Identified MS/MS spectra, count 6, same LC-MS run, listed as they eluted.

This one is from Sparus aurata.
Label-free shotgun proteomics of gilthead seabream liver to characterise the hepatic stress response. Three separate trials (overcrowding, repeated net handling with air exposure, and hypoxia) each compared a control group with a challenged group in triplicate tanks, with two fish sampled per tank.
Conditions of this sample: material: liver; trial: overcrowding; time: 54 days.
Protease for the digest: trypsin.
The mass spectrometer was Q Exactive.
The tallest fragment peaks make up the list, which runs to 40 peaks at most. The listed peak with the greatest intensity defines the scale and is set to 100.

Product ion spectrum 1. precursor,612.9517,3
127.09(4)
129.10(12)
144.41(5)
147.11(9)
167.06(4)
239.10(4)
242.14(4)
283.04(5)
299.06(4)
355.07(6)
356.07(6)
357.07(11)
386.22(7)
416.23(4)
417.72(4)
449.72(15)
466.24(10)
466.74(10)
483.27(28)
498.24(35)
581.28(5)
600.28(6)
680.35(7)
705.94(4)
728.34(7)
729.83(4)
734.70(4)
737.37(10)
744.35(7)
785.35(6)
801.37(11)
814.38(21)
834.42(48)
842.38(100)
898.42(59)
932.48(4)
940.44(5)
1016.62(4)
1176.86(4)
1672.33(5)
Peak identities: [(386.22, "y4"), (483.27, "y5 +P"), (242.14, "y5^2"), (744.35, "y8 +GGM(+15.99)"), (801.37, "y9 +G"), (898.42, "y10 +P"), (449.72, "y10^2"), (498.24, "y11^2 +P"), (600.28, "b6"), (728.34, "b7 +Q"), (785.35, "b8 +G"), (842.38, "b9 +G"), (466.24, "y5-17"), (680.35, "y8-64"), (737.37, "y9-64"), (834.42, "y10-64"), (417.72, "y10-64^2"), (814.38, "a9")]
Best match: AREEGGQGGPPGGGM(+15.99)PPGGR, probable, 90%
Calculated mass: 1835.8333 Da; Precursor neutral mass: 1835.833 Da; Order not shown by the fragments: A1-G6, G13-M15, P17-R20

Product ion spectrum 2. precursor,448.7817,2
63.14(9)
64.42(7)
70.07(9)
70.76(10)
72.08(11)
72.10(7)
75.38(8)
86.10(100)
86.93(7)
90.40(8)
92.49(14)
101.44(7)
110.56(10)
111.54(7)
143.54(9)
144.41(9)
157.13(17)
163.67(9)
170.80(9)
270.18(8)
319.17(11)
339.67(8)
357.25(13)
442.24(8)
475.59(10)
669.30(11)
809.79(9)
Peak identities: [(357.25, "y3 +LPK"), (270.18, "b3 +LVG"), (70.07, "immonium P"), (72.08, "immonium V"), (86.10, "immonium L/I")]
Best match: LVGGVNLPK, probable, 85%
Calculated mass: 895.5491 Da; Precursor neutral mass: 895.549 Da; Order not shown by the fragments: L1-G3, G4-N6, L7-K9

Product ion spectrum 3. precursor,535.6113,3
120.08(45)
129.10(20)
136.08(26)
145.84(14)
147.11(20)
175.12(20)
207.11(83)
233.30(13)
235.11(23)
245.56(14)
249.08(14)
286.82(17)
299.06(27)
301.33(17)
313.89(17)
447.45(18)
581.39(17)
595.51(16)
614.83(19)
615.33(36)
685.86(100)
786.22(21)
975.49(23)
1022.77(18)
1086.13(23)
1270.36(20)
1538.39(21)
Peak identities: [(175.12, "y1 +R"), (975.49, "y9"), (614.83, "y11^2 +PR"), (685.86, "y13^2 +AA"), (235.11, "b2 +SF"), (207.11, "a2"), (120.08, "immonium F"), (136.08, "immonium Y")]
Best match: SFAAPRPYSPATPSR, probable, 90%
Calculated mass: 1603.8107 Da; Precursor neutral mass: 1603.812 Da; Order not shown by the fragments: S1-F2, P5-R6, P7-S14

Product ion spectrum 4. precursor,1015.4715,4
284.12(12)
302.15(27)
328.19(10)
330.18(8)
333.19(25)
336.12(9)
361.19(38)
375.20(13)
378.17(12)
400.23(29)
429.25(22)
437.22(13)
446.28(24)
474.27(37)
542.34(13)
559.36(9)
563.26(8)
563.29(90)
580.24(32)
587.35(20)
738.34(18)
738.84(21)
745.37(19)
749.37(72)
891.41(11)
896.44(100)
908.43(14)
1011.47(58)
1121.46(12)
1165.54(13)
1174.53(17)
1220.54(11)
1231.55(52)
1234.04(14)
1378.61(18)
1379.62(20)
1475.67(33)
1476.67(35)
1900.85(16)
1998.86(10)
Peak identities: [(400.23, "y3 +QPR"), (563.29, "y4 +Y"), (749.37, "y5 +W"), (896.44, "y6 +F"), (1011.47, "y7 +D"), (1174.53, "y8 +Y"), (1231.55, "y9 +G"), (1378.61, "y10 +F"), (1475.67, "y11 +P"), (738.34, "y11^2"), (1900.85, "y16"), (1234.04, "y20^2"), (361.19, "b4"), (474.27, "b5 +L"), (587.35, "b6 +L"), (333.19, "a4"), (446.28, "a5"), (559.36, "a6"), (284.12, "int. PGE"), (302.15, "int. PFG"), (328.19, "int. EVV"), (336.12, "int. GYD"), (378.17, "int. ETF"), (580.24, "int. PFGYD"), (738.84, "y11^2+i"), (1379.62, "y10+i"), (1476.67, "y11+i")]
Best match: GGFVLLDGETFEVVENWEHPGEAAPFGYDFWYQPR, probable, 90%
Calculated mass: 4057.8588 Da; Precursor neutral mass: 4057.857 Da; Order not shown by the fragments: G1-V4, D7-E15, N16-H19, P20-A24, Q33-R35

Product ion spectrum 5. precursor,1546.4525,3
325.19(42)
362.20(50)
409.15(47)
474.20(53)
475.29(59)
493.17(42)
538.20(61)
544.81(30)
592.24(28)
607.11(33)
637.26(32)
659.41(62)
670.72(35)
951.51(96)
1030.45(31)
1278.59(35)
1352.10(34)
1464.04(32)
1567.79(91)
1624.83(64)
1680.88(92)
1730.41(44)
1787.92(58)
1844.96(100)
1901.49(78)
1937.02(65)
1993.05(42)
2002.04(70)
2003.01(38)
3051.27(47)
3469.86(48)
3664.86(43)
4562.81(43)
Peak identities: [(362.20, "y3 +NTK"), (475.29, "y4 +L"), (659.41, "y6 +AL"), (951.51, "y8 +YE"), (1567.79, "y27^2"), (1680.88, "y29^2 +LL"), (1730.41, "y30^2 +V"), (409.15, "b3 +YNM"), (538.20, "b4 +E"), (637.26, "b5 +V"), (474.20, "int. NMEV")]
Best match: YNMEVEALNNVLLGLEAELTQLRNNIQMQTQDYEALLNTK, probable, 90%
Calculated mass: 4636.3153 Da; Precursor neutral mass: 4636.336 Da; Order not shown by the fragments: Y1-M3, E6-N10, G14-D32, Y33-E34, A35-L36, N38-K40

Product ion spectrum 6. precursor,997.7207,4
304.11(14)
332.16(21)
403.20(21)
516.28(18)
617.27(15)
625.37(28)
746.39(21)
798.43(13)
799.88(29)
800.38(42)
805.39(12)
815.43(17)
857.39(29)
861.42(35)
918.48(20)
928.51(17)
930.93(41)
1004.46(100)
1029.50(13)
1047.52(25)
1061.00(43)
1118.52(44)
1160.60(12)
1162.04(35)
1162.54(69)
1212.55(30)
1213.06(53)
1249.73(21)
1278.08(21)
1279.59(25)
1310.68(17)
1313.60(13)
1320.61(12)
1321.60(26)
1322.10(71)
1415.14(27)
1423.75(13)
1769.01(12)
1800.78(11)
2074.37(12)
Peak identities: [(746.39, "y6"), (861.42, "y7 +D"), (799.88, "y13^2"), (857.39, "y14^2 +D"), (930.93, "y15^2 +F"), (1004.46, "y16^2 +F"), (1061.00, "y17^2 +I"), (1118.52, "y18^2 +D"), (1162.04, "y19^2 +S"), (1212.55, "y20^2 +T"), (1278.08, "y21^2 +M"), (1321.60, "y22^2 +S"), (805.39, "b8"), (918.48, "b9 +L"), (1047.52, "b10 +E"), (1160.60, "b11 +L"), (1320.61, "y11-17"), (617.27, "b6-18"), (1029.50, "b10-18"), (304.11, "int. TSD"), (332.16, "int. PFS"), (403.20, "int. PFSA"), (516.28, "int. PFSAL"), (800.38, "y13^2+i"), (1162.54, "y19^2+i"), (1213.06, "y20^2+i"), (1322.10, "y22^2+i")]
Best match: MTPFSALGLELWSMTSDIFFDNFFITDDRNTAER, probable, 90%
Calculated mass: 3986.8495 Da; Precursor neutral mass: 3986.854 Da; Order not shown by the fragments: M1-G8, N22-D27, R29-R34